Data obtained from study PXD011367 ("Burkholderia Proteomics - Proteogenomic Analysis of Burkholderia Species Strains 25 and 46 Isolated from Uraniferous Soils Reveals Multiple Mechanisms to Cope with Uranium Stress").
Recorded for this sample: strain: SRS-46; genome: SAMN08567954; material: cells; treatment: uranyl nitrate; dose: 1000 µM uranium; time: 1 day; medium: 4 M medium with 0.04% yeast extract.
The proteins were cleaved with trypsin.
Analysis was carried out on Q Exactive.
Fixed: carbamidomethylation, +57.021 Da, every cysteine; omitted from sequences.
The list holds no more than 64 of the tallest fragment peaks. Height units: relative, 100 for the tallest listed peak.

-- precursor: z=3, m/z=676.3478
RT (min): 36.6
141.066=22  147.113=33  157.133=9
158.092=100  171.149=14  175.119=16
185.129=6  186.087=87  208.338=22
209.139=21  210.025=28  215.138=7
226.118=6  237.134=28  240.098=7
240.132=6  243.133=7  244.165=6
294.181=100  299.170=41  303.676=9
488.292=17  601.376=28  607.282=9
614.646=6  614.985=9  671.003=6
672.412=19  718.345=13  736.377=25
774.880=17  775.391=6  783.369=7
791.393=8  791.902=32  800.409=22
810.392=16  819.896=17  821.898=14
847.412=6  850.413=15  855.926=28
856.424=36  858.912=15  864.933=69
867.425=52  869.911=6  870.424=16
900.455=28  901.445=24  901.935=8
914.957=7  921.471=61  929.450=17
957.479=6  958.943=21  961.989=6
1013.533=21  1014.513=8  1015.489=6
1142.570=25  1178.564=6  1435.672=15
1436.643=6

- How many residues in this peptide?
  17 residues long.

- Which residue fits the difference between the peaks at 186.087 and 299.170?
  A difference of 113.083 is observed; it matches leucine or isoleucine (L/I), residue mass 113.084.

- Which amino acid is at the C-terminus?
  That is lysine (K).

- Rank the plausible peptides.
  NAIEQSNKEISTRFDFK (confidence 99%)

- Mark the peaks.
  147.11 (y1); 294.18 (y2); 900.46 (y7); 1013.53 (y8); 800.41 (y13^2+); 864.93 (y14^2+); 921.47 (y15^2+); 614.65 (y15^3+); 186.09 (b2); 299.17 (b3); 736.38 (b13^2+); 867.43 (b15^2+); 791.90 (y13-17^2+); 855.93 (y14-18^2+); 856.42 (y14-17^2+); 858.91 (b15-17^2+); 158.09 (a2); 157.13 (AI-28 internal); 185.13 (AI internal); 215.14 (IE-28 internal); 243.13 (IE internal); 614.99 (y15^3+ 13C)